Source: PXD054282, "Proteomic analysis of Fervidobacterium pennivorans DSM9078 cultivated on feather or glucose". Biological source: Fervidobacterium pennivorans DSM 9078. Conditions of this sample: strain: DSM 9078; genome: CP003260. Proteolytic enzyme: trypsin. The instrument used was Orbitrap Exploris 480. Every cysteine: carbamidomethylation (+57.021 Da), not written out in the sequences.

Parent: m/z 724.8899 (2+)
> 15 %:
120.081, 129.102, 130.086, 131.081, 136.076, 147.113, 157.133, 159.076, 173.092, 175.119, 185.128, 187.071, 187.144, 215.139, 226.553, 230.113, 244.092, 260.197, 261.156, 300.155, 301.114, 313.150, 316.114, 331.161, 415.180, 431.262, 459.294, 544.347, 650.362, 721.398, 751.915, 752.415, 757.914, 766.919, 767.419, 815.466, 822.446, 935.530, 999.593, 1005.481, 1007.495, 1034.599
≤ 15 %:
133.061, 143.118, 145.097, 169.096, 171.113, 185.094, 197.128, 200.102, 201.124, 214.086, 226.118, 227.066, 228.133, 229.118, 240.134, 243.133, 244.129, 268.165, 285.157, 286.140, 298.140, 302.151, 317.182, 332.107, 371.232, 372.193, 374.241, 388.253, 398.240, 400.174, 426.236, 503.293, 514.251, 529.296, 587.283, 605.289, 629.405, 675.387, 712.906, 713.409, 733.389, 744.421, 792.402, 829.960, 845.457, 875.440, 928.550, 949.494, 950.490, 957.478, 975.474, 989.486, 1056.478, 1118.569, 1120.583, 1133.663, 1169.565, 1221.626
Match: DAEVVITAFGTVAR (99%)
Modifications: none
Elemental formula: C64H105N17O21
Precursor mass error: -1.3 ppm
Explained intensity: 27%
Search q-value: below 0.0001
Source protein: 2-oxoacid:ferredoxin oxidoreductase, alpha subunit (Ferpe_0349, H9UAE7)
Residues: 248-261
Order not fixed by the main ion series: D1-A2, G10-A13
Peak annotations: immonium F (120.08), a2 (159.08), y1 (175.12), b2 (187.07), internal-AEV (300.16), b3 (316.11), b4 (415.18), y5 (503.29), b5 (514.25), y6 (650.36), y7 (721.40), y8 (822.45), y9 (935.53), y10 (1034.60), y11 (1133.66)